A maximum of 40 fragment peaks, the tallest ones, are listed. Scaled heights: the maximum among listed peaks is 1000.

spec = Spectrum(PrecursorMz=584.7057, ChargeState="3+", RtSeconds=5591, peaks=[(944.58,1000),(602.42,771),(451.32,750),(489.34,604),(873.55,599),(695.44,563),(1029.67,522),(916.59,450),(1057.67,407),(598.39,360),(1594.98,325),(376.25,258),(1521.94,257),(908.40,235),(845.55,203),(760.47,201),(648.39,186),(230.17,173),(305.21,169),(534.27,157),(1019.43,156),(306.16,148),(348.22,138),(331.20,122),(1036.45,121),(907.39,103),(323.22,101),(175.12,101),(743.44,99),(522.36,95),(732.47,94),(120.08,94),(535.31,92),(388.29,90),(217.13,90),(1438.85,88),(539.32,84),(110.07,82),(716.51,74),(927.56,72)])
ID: [TMTpro]-RAEVLALPFK[TMTpro]
Chance of being right: 99%
Elemental formula: C70[13C]14H140N16[15N]4O19
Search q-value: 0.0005
Source protein: Integrator complex subunit 9 (Ints9, Q8K114)
Protein positions: 501-510
Protein's organism: Mus musculus
Assigned peaks: 120.08: immonium F; 305.21: cleaved tag; 331.20: b3^2+; 348.22: y3^2+; 451.32: y1; 598.39: y2; 695.44: y3; 732.47: a4; 743.44: b4-NH3; 760.47: b4; 845.55: a5; 873.55: b5; 916.59: a6; 927.56: b6-NH3; 944.58: b6; 1029.67: a7; 1057.67: b7

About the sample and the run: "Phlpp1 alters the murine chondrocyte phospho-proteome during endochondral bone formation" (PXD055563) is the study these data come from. Sample: Mus musculus. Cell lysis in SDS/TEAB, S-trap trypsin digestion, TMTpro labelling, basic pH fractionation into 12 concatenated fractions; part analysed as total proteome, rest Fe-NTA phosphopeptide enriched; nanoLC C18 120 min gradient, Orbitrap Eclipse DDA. The sample: material: chondrocytes; extract: total protein (unenriched); fraction: 07. The peptides result from digestion with trypsin.